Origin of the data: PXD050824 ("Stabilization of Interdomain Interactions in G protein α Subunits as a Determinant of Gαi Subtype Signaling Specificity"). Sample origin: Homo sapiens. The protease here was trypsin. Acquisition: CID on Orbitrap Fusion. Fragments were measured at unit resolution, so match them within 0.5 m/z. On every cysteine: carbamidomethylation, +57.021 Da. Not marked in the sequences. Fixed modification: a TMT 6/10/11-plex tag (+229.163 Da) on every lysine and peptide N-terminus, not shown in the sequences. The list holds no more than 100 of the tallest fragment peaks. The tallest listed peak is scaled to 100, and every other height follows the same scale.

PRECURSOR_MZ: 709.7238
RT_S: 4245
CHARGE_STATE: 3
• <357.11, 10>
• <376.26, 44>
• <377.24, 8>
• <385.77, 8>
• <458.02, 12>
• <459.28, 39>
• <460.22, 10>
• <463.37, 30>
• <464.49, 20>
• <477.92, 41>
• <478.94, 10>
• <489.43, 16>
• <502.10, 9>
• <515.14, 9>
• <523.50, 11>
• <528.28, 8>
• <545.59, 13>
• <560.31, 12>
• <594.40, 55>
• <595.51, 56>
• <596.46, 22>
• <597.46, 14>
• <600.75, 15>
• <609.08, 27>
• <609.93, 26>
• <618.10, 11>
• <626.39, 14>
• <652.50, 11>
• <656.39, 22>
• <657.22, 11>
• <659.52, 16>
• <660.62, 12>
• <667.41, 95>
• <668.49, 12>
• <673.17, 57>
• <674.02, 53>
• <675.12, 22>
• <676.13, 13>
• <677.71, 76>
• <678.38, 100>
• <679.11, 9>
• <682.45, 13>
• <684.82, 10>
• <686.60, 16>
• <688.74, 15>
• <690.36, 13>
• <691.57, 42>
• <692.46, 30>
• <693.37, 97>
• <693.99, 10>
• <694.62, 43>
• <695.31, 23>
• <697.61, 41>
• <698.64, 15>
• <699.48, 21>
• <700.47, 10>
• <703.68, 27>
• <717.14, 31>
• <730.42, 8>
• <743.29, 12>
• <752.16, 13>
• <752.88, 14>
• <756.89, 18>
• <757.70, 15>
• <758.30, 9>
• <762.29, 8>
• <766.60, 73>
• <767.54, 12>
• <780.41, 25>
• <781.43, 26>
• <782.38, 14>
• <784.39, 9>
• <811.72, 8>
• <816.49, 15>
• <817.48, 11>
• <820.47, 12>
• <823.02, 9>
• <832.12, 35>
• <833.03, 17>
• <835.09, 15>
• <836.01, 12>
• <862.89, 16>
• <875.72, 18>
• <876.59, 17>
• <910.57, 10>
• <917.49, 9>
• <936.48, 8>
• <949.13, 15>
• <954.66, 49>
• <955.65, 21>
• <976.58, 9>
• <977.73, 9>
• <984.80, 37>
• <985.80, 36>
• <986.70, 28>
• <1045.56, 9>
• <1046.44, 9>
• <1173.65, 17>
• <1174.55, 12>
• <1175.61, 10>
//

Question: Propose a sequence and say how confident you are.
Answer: {"TQPPYTQQPSGSHLK": "99%"}

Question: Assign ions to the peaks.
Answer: [(376.26, "y1+"), (377.24, "y1+ 13C"), (459.28, "b2+"), (460.22, "b2+ 13C"), (477.92, "y7++"), (489.43, "y2+"), (523.50, "b7++"), (528.28, "a3+"), (626.39, "y3+"), (656.39, "y10++"), (816.49, "b5+"), (835.09, "y13++"), (917.49, "b6+"), (954.66, "y7+"), (955.65, "y7+ 13C"), (1045.56, "b7+"), (1173.65, "b8+"), (1174.55, "b8+ 13C")]

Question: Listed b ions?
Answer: b2, b5, b6, b7 and b8.